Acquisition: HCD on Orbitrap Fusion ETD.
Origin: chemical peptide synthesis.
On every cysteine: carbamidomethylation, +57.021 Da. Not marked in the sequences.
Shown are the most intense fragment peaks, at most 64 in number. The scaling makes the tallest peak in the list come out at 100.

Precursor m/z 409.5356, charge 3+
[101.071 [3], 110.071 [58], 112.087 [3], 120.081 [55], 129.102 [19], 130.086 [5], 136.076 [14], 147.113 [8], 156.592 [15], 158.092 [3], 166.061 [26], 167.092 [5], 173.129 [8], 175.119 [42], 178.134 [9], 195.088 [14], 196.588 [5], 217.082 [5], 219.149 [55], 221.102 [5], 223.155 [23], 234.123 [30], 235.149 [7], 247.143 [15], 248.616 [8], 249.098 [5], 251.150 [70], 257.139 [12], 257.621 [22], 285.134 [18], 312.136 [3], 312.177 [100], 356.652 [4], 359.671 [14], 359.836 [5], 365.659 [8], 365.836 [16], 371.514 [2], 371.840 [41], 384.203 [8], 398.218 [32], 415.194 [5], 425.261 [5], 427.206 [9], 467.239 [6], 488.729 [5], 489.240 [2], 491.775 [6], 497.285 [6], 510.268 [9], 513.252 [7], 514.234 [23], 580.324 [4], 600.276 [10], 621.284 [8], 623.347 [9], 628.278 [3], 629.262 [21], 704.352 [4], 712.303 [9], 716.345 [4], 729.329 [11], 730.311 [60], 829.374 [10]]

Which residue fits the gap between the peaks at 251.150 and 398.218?
A residue mass of 147.068, that of phenylalanine (F), matches the observed gap of 147.068.

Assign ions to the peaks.
y1 +R	175.119
y2 +H	312.177
y2++	156.592
y3 +N[Deamidated]	427.206
y4 +S	514.234
y4++	257.621
y5 +D	629.262
y6 +T	730.311
y6++	365.659
y7 +V	829.374
y7++	415.194
y8++ +F	488.729
y9+++ +H	371.840
b2 +LH	251.150
b3 +F	398.218
b4 +V	497.285
y1-NH3	158.092
y4-H2O++	248.616
y6-H2O	712.303
y6-H2O++	356.652
b5-H2O	580.324
a2	223.155
int. TD	217.082
int. FV-CO	219.149
int. FV	247.143
int. HF-CO	257.139
int. HF	285.134
int. HFV	384.203
imm(H)	110.071
imm(R-NH3)	112.087
imm(F)	120.081
y8++ isotope	489.240

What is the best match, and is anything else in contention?
LHFVTDSN[Deamidated]HR
P(correct): 0.99